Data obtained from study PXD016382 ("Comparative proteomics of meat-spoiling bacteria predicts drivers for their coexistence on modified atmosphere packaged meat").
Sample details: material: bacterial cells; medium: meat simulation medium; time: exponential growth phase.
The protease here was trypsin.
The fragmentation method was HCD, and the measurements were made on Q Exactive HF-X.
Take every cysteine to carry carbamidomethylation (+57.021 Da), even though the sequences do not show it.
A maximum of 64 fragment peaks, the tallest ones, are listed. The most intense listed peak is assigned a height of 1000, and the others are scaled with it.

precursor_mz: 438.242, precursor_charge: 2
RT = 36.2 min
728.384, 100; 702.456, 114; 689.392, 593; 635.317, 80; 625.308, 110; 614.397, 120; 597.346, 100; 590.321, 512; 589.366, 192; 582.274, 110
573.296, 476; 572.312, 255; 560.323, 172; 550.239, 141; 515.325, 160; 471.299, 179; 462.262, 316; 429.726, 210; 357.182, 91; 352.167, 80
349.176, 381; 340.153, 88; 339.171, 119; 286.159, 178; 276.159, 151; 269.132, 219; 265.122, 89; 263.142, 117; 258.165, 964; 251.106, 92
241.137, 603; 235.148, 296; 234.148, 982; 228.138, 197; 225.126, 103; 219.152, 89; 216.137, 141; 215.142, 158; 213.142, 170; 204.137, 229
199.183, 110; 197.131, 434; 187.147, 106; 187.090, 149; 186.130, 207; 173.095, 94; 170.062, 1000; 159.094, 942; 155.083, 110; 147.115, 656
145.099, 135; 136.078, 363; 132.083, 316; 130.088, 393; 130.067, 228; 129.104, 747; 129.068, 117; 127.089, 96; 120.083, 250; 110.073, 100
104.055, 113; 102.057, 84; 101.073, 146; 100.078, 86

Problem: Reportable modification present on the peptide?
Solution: No, none to report.

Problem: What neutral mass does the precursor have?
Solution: Applying (m/z − 1.00728) × 2 yields 874.469 Da.

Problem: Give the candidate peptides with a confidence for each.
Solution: WVQIDSK
ID confidence: secure

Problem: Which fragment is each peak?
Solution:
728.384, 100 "?"; 702.456, 114 "?"; 689.392, 593 "y(6)"; 635.317, 80 "?"; 625.308, 110 "b(5)-NH3"; 614.397, 120 "?"; 597.346, 100 "?"; 590.321, 512 "y(5)"; 589.366, 192 "?"; 582.274, 110 "?"
573.296, 476 "y(5)-NH3"; 572.312, 255 "y(5)-H2O"; 560.323, 172 "?"; 550.239, 141 "?"; 515.325, 160 "?"; 471.299, 179 "?"; 462.262, 316 "y(4)"; 429.726, 210 "precursor-NH3(2+)"; 357.182, 91 "internal QID"; 352.167, 80 "?"
349.176, 381 "y(3)"; 340.153, 88 "?"; 339.171, 119 "?"; 286.159, 178 "b(2)"; 276.159, 151 "?"; 269.132, 219 "?"; 265.122, 89 "?"; 263.142, 117 "?"; 258.165, 964 "a(2)"; 251.106, 92 "?"
241.137, 603 "?"; 235.148, 296 "?"; 234.148, 982 "y(2)"; 228.138, 197 "internal VQ"; 225.126, 103 "?"; 219.152, 89 "?"; 216.137, 141 "y(2)-H2O"; 215.142, 158 "?"; 213.142, 170 "?"; 204.137, 229 "?"
199.183, 110 "?"; 197.131, 434 "?"; 187.147, 106 "?"; 187.090, 149 "?"; 186.130, 207 "?"; 173.095, 94 "?"; 170.062, 1000 "?"; 159.094, 942 "imm W"; 155.083, 110 "?"; 147.115, 656 "y(1)"
145.099, 135 "?"; 136.078, 363 "?"; 132.083, 316 "?"; 130.088, 393 "y(1)-NH3"; 130.067, 228 "?"; 129.104, 747 "y(1)-H2O"; 129.068, 117 "?"; 127.089, 96 "?"; 120.083, 250 "?"; 110.073, 100 "?"
104.055, 113 "?"; 102.057, 84 "?"; 101.073, 146 "imm Q"; 100.078, 86 "?"

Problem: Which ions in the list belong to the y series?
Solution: y1, y2, y3, y4, y5 and y6.

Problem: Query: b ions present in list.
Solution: b2.

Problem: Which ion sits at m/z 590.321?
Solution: The peak at m/z 590.321 is the ion y(5), which here means the last 5 residues (QIDSK), charge 1+.

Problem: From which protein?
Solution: DUF2140 domain-containing protein (CKN69_10275, A0A2R8A0A2, Carnobacterium divergens), residues 158 to 164; the same sequence is also encoded elsewhere (other genes: 2).